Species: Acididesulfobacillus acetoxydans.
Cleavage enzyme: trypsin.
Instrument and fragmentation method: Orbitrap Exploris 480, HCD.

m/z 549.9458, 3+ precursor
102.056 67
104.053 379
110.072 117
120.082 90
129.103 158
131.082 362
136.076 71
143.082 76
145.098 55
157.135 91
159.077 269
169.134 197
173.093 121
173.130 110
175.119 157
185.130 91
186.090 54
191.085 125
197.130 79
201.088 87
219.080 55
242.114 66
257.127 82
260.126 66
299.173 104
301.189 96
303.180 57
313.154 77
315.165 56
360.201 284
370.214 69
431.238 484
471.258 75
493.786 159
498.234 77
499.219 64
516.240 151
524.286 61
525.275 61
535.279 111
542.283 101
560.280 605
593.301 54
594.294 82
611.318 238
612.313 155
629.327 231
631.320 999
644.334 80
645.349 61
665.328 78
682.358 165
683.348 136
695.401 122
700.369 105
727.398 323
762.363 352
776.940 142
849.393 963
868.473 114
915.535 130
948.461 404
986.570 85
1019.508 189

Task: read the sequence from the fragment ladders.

The neutral mass is 1646.816 Da for the 3+ precursor at m/z 549.9458.

Start at 19.018 (water plus a proton) and follow the y series from the C-terminus:
y1 175.119: +156.101 = R
y2 303.180: +128.061 = Q
y3 360.201: +57.021 = G
y4 431.238: +71.037 = A
y5 560.280: +129.042 = E
y6 631.320: +71.040 = A
y7 762.363: +131.043 = M
y8 849.393: +87.030 = S
y9 948.461: +99.068 = V
y10 1019.508: +71.047 = A
The last y ion falls 628.31 short of MH+, which corresponds to a gap of unknown composition

b series read N-terminus first; origin at a proton (1.007):
b2 159.077: +158.070 = maybe A + S, or G + T; order not shown
b3 260.126: +101.049 = T
b(n) 516.240: +256.114 = maybe Q + Q
b(n) 629.327: +113.087 = L/I
b(n) 700.369: +71.042 = A

Reading, N- to C-terminus: [158.070]T[256.114]LAVSMAEAGQR (unresolved stretches are given as masses). Any L could be I.

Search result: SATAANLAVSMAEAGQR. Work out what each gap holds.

SA accounts for the 158.070 gap (calc. 158.069).
AAN accounts for the 256.114 gap (calc. 256.117).
Total: 1646.805 Da calculated, 1646.816 Da from the precursor.

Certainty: secure, 99%
Annotation:
  102.056 imm. E
  104.053 imm. M
  131.082 a2
  143.082 internal AA
  145.098 internal AT-CO
  157.135 internal LA-CO
  159.077 b2
  173.093 internal AT
  175.119 y1
  185.130 internal LA
  186.090 internal AN
  191.085 internal SM-CO
  201.088 internal AE
  219.080 internal SM
  242.114 b3-H2O
  257.127 internal AAN
  260.126 b3
  299.173 internal ANL
  303.180 y2
  313.154 b4-H2O
  360.201 y3
  431.238 y4
  498.234 b6-H2O
  499.219 b6-NH3
  516.240 b6
  560.280 y5
  611.318 b7-H2O
  629.327 b7
  631.320 y6
  682.358 b8-H2O
  683.348 b8-NH3
  700.369 b8
  762.363 y7
  849.393 y8
  948.461 y9
  1019.508 y10